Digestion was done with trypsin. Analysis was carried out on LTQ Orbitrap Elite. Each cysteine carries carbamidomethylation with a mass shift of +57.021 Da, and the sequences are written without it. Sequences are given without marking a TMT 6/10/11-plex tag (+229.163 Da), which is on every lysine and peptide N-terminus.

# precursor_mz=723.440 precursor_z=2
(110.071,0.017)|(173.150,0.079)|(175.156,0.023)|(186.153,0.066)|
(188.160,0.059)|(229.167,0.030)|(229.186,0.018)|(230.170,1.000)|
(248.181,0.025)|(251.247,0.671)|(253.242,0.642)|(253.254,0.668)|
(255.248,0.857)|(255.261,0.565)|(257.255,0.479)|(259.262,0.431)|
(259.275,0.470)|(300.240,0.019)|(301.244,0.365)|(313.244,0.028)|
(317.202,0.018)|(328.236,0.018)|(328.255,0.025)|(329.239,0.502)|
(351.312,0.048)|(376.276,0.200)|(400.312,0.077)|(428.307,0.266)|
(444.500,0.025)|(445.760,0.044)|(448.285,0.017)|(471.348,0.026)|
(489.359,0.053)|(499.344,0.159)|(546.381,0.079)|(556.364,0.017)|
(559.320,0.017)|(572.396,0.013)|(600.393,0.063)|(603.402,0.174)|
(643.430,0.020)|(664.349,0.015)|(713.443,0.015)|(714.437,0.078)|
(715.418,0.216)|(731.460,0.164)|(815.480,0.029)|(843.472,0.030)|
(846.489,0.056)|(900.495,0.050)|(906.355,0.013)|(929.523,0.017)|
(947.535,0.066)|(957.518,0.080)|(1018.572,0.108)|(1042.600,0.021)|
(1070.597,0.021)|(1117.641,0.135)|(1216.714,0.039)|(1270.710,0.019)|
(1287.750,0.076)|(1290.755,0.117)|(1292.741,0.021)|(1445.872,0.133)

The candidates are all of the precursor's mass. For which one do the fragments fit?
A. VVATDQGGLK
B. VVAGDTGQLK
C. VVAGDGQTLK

A
How many b and y ions match? 19 for A, 13 for B and 13 for C.

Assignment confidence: 99%
Peak annotations:
tag ion 230.170
a1+ 301.244
b1+ 329.239
y1+ 376.276
a2+ 400.312
b2+ 428.307
a3+ 471.348
y2+ 489.359
b3+ 499.344
y3+ 546.381
y9++ 559.320
a4+ 572.396
b4+ 600.393
y4+ 603.402
p-H2O++ 714.437
b5+ 715.418
y5+ 731.460
a6+ 815.480
b6+ 843.472
y6+ 846.489
b7+ 900.495
y7-H2O+ 929.523
y7+ 947.535
b8+ 957.518
y8+ 1018.572
b9+ 1070.597
y9+ 1117.641
p+ 1445.872